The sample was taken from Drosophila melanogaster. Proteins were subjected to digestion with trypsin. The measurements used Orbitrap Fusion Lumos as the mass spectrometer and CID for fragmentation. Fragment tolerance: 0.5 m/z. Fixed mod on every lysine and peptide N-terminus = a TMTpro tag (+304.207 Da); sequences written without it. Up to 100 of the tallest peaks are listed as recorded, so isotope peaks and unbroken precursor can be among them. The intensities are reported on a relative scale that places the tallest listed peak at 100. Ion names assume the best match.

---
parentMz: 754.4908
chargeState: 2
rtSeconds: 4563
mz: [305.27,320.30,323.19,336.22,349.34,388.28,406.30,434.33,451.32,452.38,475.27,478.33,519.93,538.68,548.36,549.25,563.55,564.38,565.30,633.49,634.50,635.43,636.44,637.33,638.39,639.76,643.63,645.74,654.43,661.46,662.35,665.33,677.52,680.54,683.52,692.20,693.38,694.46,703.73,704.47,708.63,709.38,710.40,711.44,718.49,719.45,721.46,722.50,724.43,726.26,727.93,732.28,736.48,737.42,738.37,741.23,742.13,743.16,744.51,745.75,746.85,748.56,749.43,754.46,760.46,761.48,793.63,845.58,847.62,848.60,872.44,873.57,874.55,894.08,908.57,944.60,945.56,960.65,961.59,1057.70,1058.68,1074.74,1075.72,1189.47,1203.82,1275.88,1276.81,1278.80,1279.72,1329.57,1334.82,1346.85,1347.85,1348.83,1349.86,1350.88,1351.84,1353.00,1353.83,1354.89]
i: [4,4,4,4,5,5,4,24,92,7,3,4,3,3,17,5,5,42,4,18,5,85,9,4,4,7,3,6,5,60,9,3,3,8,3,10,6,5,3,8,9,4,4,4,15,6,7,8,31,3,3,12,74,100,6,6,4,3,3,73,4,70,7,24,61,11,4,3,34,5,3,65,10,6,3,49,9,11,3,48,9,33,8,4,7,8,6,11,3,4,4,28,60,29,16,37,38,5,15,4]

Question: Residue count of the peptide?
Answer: 8 amino acid residues.

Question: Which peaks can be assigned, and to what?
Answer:
406.30,a1
434.33,b1
451.32,y1
452.38,y1 M+1
548.36,b2
549.25,b2 M+1
564.38,y2
565.30,y2 M+1
633.49,a3
635.43,y3
636.44,y3 M+1
661.46,b3
662.35,b3 M+1
745.75,precursor-H2O²⁺
748.56,y4
749.43,y4 M+1
760.46,b4
761.48,b4 M+1
845.58,a5
847.62,y5
848.60,y5 M+1
873.57,b5
874.55,b5 M+1
944.60,b6
945.56,b6 M+1
960.65,y6
961.59,y6 M+1
1057.70,b7
1058.68,b7 M+1
1074.74,y7
1075.72,y7 M+1

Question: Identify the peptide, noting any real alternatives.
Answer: ENLVIALK
How sure: very high, 99%

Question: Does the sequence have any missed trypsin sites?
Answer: No.

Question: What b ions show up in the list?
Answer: b1, b2, b3, b4, b5, b6 and b7.

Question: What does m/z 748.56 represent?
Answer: m/z 748.56 is labelled y4, which refers to the last 4 residues (IALK), charge 1+.